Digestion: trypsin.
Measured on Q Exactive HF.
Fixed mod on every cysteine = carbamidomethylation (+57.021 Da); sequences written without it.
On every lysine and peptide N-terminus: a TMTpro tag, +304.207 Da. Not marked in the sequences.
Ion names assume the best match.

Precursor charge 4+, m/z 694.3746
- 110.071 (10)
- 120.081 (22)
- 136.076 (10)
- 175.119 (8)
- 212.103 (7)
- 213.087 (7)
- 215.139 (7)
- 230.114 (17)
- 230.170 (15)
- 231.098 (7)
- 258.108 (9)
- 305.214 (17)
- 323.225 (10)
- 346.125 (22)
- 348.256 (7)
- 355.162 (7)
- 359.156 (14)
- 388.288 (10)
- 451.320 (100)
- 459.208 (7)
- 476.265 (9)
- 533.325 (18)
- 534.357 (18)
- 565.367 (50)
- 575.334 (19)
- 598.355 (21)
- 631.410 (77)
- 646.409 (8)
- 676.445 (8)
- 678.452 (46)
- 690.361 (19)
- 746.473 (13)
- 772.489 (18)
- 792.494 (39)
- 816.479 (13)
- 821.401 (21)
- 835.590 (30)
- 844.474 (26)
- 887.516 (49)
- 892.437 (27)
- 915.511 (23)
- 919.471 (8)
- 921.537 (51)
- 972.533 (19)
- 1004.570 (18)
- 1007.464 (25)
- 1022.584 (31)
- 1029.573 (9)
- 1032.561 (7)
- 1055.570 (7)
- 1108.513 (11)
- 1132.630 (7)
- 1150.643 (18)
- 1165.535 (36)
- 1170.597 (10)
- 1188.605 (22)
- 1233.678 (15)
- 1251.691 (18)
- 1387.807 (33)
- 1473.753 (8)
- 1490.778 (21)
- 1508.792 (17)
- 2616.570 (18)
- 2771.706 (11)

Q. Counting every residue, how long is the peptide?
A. Peptide length = 18 residues.

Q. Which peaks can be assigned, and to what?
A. y1 +K (451.320), y2 +M[Oxidation] (598.355), b2 +LF (565.367), b3 +L (678.452), b4 +N (792.494), b5 +E (921.537), b6 +T (1022.584), b7 +Q (1150.643), b8 +T (1251.691), b10 +QE (1508.792), y2-CH4SO (534.357), y3-CH4SO (631.410), b6-H2O (1004.570), b7-H2O (1132.630), b8-H2O (1233.678), b10-H2O (1490.778), int(TED) (346.125), int(ETQ) (359.156), int(ITED) (459.208), immonium F (120.081), tag ion (305.214)

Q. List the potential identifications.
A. LFLNETQTQEITEDIPM[Oxidation]K
Match confidence: 0.99
Other contenders: n/a